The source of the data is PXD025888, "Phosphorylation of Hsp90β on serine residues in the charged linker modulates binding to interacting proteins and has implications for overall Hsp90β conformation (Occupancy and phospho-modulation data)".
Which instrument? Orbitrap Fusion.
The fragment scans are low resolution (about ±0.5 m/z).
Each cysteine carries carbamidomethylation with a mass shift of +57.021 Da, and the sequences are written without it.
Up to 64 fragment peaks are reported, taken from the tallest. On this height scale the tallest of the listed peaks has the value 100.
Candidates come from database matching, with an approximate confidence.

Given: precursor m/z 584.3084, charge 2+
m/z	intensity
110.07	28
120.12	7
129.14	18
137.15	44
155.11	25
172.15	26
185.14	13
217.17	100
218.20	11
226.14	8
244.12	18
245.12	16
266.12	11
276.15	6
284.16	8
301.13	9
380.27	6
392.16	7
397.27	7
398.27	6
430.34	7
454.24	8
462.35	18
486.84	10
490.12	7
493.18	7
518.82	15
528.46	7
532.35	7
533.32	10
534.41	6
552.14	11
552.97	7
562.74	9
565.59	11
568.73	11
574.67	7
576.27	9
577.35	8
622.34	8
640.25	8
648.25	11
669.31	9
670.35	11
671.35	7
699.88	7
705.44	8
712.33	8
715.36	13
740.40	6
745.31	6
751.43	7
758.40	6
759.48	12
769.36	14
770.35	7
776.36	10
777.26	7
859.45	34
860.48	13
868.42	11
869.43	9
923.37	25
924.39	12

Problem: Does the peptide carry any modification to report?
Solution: Yes, record oxidation on M3, a heavy SILAC label on K6 and a heavy SILAC label on K9.

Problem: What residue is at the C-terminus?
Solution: Lysine, K.

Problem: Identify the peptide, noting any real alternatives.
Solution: MIM[Oxidation]QDK[Label:13C(6)15N(2)]LEK[Label:13C(6)15N(2)]
Confidence: 0.99

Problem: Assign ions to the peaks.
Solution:
a2+	217.17
y1-H2O+	137.15
y7+	923.37
y1+	155.11
y7++	462.35
y8++	518.82
y7+ 13C	924.39
y5+	648.25
y2-H2O+	266.12
y6+	776.36
y4+	533.32
y2+	284.16
y3+	397.27
b3+	392.16
y6-H2O+	758.40